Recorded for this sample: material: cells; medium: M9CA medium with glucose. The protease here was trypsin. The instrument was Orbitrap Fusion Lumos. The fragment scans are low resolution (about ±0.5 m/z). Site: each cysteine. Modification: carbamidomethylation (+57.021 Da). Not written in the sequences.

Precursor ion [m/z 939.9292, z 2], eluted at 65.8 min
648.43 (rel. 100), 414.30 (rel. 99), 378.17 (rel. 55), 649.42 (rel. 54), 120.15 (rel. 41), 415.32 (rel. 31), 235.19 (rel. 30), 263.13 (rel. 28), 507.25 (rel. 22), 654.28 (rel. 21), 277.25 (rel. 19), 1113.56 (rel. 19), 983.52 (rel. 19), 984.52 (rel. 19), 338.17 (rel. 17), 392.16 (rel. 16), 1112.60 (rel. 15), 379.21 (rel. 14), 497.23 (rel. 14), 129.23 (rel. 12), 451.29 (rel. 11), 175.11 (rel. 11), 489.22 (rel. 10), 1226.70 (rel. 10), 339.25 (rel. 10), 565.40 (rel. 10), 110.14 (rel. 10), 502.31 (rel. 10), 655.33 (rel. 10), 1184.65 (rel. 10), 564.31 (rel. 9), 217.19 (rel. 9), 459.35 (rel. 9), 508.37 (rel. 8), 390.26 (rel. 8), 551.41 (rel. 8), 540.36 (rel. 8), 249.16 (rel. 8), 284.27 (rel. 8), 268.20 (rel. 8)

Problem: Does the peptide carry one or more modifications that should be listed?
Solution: Modifications to report: none.

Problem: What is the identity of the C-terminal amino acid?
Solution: K, lysine.

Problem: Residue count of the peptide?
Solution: 16 amino acid residues.

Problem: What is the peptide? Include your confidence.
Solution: {"FDDFEIEGYDPHPGIK": "secure, 99%"}

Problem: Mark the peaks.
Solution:
imm(H) 110.14
a2 235.19
b2 263.13
b3 378.17
b3 13C 379.21
y4 414.30
y4 13C 415.32
a4 497.23
b4-H2O 507.25
b4-H2O 13C 508.37
y5 551.41
y6 648.43
y6 13C 649.42
b5 654.28
b5 13C 655.33
y9 983.52
y10 1112.60

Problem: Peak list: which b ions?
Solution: b2, b3 and b5.